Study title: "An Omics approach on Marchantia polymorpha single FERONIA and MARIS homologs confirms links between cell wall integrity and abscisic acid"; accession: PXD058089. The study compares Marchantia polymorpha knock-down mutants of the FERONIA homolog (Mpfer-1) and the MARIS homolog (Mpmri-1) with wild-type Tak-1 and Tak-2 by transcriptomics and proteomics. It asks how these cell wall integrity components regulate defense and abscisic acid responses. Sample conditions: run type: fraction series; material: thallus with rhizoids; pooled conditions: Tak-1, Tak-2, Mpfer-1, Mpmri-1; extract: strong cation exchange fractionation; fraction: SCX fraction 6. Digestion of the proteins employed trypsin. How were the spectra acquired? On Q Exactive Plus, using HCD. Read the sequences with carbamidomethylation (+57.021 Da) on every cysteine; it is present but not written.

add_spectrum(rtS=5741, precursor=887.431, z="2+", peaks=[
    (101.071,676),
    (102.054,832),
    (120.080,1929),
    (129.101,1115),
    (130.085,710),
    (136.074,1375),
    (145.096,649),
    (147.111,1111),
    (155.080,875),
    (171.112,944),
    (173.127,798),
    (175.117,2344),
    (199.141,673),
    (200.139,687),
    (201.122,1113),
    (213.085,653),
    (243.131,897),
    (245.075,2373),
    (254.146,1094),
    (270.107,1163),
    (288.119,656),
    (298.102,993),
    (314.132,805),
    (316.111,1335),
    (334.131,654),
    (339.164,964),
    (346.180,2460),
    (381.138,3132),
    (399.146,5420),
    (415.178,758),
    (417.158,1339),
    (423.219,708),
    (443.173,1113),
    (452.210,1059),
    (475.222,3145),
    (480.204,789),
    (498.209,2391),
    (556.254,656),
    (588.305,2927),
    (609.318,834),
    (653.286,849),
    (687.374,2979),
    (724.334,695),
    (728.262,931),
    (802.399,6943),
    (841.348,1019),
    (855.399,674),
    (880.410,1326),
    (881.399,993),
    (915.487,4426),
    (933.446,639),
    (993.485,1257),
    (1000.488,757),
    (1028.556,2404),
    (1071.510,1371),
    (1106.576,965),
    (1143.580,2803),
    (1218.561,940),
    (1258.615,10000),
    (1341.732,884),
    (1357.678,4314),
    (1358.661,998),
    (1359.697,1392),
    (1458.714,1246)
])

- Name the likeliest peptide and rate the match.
  EDATVDDLIDVIEGNR, 99%

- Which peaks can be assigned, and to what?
  a1 102.054, int TV-CO 173.127, y1 175.117, int TV 201.122, int IE 243.131, b2 245.075, a3 288.119, b3-H2O 298.102, b3 316.111, y3 346.180, b4-H2O 399.146, b4 417.158, y4 475.222, b5-H2O 498.209, y5 588.305, y6 687.374, b7-H2O 728.262, y7 802.399, b8-H2O 841.348, y8 915.487, y9 1028.556, y10 1143.580, y11 1258.615, y12 1357.678